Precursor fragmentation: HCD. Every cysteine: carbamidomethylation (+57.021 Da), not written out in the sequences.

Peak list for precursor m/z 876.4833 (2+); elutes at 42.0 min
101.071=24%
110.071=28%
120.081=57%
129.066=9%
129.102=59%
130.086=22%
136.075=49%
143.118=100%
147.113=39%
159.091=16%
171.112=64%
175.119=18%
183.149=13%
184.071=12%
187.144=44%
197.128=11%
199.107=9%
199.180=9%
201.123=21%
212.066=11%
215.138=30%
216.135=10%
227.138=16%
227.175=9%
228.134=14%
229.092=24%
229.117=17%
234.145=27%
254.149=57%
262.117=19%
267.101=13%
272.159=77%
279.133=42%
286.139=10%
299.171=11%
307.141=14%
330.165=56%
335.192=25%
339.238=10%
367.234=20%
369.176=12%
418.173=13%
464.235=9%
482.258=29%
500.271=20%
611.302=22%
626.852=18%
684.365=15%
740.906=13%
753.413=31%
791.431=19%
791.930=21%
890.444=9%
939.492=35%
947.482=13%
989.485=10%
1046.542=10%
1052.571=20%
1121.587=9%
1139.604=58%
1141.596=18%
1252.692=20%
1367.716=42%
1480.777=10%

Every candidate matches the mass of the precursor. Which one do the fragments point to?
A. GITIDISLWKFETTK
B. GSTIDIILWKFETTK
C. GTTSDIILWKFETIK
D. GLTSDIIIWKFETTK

Choice A (GITIDISLWKFETTK).

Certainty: 0.99
Fragment matches: 120.08: imm F | 129.10: y1-18 | 130.09: y1-17 | 143.12: a2 | 147.11: y1 | 159.09: imm W | 171.11: b2 | 187.14: internal-IT-28 | 197.13: internal-IT-18 | 201.12: internal-IS | 215.14: internal-IT | 229.12: internal-ID | 254.15: b3-18 | 272.16: b3 | 330.17: internal-TID | 367.23: b4-18 | 482.26: b5-18 | 500.27: b5 | 626.85: y10(2+) | 684.37: y11(2+) | 740.91: y12(2+) | 753.41: y6 | 791.43: y13(2+) | 791.93: y13(2+) 13C | 939.49: y7 | 1052.57: y8 | 1121.59: y9-18 | 1139.60: y9 | 1252.69: y10 | 1367.72: y11